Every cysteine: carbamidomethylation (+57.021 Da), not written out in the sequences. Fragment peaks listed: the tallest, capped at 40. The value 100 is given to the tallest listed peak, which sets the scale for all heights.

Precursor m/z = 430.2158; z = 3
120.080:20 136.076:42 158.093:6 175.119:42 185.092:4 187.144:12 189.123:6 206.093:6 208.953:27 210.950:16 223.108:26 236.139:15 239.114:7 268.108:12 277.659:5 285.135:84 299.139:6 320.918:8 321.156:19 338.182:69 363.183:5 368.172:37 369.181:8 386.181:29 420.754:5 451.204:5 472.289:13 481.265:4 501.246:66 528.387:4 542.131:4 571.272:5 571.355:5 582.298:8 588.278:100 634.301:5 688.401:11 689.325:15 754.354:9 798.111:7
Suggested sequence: FHTITTSYYR
Chance of being right: 99%
Mods: none
Formula: C60H85N15O17
Intensity explained: 70%
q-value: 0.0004
Observed mass: 1287.626 Da
Order taken from the database: F1-H2, I4-T5
Annotated peaks:
* 175.12 = y1 +R
* 338.18 = y2 +Y
* 501.25 = y3 +Y
* 588.28 = y4 +S
* 689.33 = y5 +T
* 285.14 = b2 +FH
* 386.18 = b3 +T
* 158.09 = y1-NH3
* 321.16 = y2-NH3
* 368.17 = b3-H2O
* 582.30 = b5-H2O
* 239.11 = internal HT
* 120.08 = F immonium
* 136.08 = Y immonium

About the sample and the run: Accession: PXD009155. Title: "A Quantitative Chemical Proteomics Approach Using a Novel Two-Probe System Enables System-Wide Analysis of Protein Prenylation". Species listed for the study: Homo sapiens and Mus musculus. Proteins were digested with trypsin. Spectra from Q Exactive.